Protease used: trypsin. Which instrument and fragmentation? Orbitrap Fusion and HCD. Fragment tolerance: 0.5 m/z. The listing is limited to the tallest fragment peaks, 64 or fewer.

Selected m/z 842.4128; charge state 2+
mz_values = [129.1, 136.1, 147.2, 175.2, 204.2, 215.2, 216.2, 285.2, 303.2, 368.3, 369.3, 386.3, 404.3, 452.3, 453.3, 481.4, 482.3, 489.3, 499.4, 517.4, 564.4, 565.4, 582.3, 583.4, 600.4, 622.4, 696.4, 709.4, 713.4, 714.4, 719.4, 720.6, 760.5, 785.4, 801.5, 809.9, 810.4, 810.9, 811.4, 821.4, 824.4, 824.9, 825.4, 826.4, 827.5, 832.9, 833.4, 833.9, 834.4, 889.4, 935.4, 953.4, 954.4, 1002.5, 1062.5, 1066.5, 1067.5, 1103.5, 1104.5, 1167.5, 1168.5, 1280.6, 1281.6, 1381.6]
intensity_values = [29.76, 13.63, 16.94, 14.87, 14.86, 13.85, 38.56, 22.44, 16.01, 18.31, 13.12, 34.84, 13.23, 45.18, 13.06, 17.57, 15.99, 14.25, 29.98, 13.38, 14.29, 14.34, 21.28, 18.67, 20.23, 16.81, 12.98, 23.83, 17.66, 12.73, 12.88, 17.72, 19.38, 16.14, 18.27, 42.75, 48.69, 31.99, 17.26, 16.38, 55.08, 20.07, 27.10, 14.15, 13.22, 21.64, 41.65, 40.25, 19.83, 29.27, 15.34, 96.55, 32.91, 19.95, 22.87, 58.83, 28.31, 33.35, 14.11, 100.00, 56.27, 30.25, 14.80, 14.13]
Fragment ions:
ion	m/z
y1 +K	147.2
y4 +GM(+15.99)T	452.3
y5 +I	565.4
y6 +G	622.4
y7 +S	709.4
y8 +D	824.4
y9 +E	953.4
y10 +I	1066.5
y11 +T	1167.5
y12 +L	1280.6
y13 +T	1381.6
b2 +TN	216.2
b3 +S	303.2
b4 +T	404.3
b5 +L	517.4
b10	1062.5
y1-H2O	129.1
y9-H2O	935.4
b3-H2O	285.2
b5-H2O	499.4
b6-H2O	600.4
b7-H2O	713.4
a5	489.3
p-H2O²⁺	833.4
y4 iso1	453.3
y9 iso1	954.4
y10 iso1	1067.5
y11 iso1	1168.5
y12 iso1	1281.6
Proposed sequence: TNSTLTIEDSGIGM(+15.99)TK - 0.99
Calculated monoisotopic mass: 1682.8033 Da
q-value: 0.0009
Order taken from the database: T1-N2, G13-T15